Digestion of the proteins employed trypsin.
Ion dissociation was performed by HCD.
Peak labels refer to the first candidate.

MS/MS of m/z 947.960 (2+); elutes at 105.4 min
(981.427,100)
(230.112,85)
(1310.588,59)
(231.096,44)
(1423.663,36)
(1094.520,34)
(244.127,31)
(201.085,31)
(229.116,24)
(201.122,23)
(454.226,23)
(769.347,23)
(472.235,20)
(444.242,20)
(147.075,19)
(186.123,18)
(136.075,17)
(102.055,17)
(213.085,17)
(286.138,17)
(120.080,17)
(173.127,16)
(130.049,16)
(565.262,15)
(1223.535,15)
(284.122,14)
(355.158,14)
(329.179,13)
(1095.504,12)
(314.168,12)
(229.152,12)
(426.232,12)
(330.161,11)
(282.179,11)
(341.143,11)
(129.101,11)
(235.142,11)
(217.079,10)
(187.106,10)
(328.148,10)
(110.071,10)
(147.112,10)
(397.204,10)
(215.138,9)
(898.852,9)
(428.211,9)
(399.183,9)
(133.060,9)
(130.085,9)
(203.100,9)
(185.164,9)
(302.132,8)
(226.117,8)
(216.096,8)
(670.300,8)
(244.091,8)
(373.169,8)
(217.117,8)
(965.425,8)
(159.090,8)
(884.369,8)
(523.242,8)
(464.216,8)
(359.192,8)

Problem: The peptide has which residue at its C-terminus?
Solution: The residue is lysine (K).

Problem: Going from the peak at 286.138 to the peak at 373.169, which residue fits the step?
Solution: The gap is 87.031, which matches serine (S), residue mass 87.032.

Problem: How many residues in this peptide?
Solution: Residue count: 18.

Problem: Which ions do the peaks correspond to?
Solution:
mz,ion
102.055,imm. E
120.080,imm. F
129.101,y1-18
130.085,y1-17
147.112,y1
284.122,int(DSV-18)
286.138,b3
302.132,int(DSV)
330.161,int(ISE)
355.158,b4-18
373.169,b4
444.242,a5
454.226,b5-18
464.216,y4
472.235,b5
565.262,y5
769.347,y7
884.369,y8
981.427,y9
1094.520,y10
1223.535,y11
1310.588,y12
1423.663,y13

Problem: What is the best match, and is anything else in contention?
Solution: {"LGDSVISELPDGFTEGMK": 0.98}

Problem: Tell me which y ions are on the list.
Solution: y1, y4, y5, y7, y8, y9, y10, y11, y12 and y13.

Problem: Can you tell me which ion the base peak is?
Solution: You are looking at y9 at m/z 981.427, which corresponds to the last 9 residues (PDGFTEGMK), charge 1+.

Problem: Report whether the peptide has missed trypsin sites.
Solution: No.